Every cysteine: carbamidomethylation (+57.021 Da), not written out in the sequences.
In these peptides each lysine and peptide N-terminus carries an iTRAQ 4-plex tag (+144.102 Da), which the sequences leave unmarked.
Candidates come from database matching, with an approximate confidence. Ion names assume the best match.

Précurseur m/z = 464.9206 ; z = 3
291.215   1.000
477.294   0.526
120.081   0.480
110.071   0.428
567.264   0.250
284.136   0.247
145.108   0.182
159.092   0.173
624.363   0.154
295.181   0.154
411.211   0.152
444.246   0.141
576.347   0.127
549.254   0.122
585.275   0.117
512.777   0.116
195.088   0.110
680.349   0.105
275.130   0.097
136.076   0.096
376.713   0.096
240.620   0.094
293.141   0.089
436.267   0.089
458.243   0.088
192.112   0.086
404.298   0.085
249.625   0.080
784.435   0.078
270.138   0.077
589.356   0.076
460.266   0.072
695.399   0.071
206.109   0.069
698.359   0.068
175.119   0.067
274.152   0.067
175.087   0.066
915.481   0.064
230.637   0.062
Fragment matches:
mz,ion
291.215,y_1
477.294,y_2
624.363,y_3
695.399,y_4
274.152,b_1
411.211,b_2
206.109,b_2++
249.625,b_3++
585.275,b_4
293.141,b_4++
698.359,b_5
460.266,y_2-NH3
230.637,y_2-NH3++
240.620,b_3-H2O++
567.264,b_4-H2O
284.136,b_4-H2O++
680.349,b_5-H2O
110.071,imm. H
120.081,imm. F
159.092,imm. W
145.108,cleaved tag
Leading candidate: EHSSLAFWK
Confidence: 0.99
Modifications: only the fixed ones | Mass error: -3.0 ppm | Intensity explained: 71% | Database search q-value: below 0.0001 | Order taken from the database: none

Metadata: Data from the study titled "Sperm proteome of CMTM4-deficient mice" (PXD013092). The sample derives from Mus musculus. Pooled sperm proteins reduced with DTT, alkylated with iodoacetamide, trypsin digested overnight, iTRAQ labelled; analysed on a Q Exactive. Conditions of this sample: material: sperm; itraq mix: Cmtm4 knockout and wild type. The peptides come from proteins digested with trypsin. Note that the instrument was Q Exactive.